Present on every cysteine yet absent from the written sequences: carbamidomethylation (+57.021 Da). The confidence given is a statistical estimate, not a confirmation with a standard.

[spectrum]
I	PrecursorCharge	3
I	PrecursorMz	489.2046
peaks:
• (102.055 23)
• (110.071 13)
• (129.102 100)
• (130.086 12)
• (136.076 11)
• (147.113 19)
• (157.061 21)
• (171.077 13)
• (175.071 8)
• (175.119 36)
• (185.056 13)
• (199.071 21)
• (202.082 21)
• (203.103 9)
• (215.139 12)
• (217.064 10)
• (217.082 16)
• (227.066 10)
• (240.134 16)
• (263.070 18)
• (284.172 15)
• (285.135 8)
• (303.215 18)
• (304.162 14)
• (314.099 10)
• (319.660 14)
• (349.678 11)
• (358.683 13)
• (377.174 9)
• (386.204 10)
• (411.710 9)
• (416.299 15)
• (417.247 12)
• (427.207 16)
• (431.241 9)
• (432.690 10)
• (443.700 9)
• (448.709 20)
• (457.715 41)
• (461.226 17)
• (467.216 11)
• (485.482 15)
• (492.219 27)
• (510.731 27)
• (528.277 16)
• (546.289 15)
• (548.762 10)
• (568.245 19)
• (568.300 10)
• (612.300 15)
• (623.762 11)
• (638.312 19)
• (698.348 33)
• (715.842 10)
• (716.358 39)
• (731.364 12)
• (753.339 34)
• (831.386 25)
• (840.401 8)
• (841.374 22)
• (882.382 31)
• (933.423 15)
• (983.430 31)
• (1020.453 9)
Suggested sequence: SNEN(deam)SSDYHFHK [very strong]
Elemental formula: C62H84N18O24; Intensity explained: 32%; Bonds covered: 9 of 11; Measured neutral mass: 1464.592 Da
Interpreted peaks: immonium E at 102.055, immonium H at 110.071, y1-H2O at 129.102, y1-NH3 at 130.086, immonium Y at 136.076, y1 at 147.113, b2-NH3 at 185.056, b2 at 202.082, y2 at 284.172, b3-NH3 at 314.099, y3 at 431.241, y7^2+ at 467.216, y8^2+ at 510.731, y9^2+ at 568.245, y4 at 568.300, y10-H2O^2+ at 623.762, y5 at 731.364, y7 at 933.423, y8 at 1020.453

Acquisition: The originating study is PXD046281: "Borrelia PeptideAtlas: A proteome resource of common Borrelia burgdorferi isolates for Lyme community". The sample originates from Borreliella burgdorferi. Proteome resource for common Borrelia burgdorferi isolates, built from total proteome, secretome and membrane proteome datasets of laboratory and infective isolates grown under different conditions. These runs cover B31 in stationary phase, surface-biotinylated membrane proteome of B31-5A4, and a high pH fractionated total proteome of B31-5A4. The sample: run type: fraction series; strain: B31-5A4; extract: total proteome, high pH reversed-phase fractionation; fraction: fraction 7.